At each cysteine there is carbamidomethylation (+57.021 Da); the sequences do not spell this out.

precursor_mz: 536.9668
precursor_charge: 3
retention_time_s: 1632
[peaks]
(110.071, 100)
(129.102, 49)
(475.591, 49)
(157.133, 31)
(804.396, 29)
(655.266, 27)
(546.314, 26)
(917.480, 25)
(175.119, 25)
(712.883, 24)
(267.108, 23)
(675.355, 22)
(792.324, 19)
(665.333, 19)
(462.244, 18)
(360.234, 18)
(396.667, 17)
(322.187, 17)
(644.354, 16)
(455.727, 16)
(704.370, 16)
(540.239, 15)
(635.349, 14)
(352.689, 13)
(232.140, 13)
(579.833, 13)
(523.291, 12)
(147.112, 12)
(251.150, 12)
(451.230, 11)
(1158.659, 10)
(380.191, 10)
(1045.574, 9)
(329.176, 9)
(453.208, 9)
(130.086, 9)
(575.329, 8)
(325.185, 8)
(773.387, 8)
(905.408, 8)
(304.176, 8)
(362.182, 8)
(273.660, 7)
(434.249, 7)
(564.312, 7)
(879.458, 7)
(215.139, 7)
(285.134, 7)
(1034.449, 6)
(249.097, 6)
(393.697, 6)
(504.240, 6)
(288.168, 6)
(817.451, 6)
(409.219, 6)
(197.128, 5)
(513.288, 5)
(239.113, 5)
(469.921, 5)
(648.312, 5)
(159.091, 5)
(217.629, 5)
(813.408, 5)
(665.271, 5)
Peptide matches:
1. ALHELKLEEWKGR (99%)
Modifications: none; Elemental formula: C73H117N21O20; Precursor mass error: +0.1 ppm; Share of listed intensity explained: 63%; Cleavages seen: 12 of 12; From protein: Complex I assembly factor TIMMDC1, mitochondrial (TIMMDC1, Q9NPL8); Observed mass: 1607.879 Da; Stretches of unproven order: none
Peak assignments:
110.071	H immonium
157.133	a(2)
159.091	W immonium
175.119	y(1)
232.140	y(2)
239.113	int. HE-CO
249.097	int. HE-H2O
251.150	int. LH
267.108	int. HE
273.660	y(4)++
304.176	b(3)-H2O
322.187	b(3)
329.176	y(5)-H2O++
360.234	y(3)
362.182	int. LHE-H2O
380.191	int. LHE
393.697	y(6)-H2O++
451.230	b(4)
475.591	y(11)+++
513.288	y(12)+++
523.291	y(8)++
546.314	y(4)
564.312	b(5)
579.833	y(9)++
635.349	y(10)-H2O++
644.354	y(10)++
675.355	y(5)
704.370	y(11)-NH3++
712.883	y(11)++
804.396	y(6)
917.480	y(7)
1045.574	y(8)
1158.659	y(9)

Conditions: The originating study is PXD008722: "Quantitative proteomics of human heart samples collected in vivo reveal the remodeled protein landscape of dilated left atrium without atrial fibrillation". The biological source of the sample is Homo sapiens. Conditions of this sample: material: right atrium biopsy; clinical group: mitral valve regurgitation; fraction: 12. Digestion protease: trypsin. Instrument = Q Exactive; fragmentation = HCD.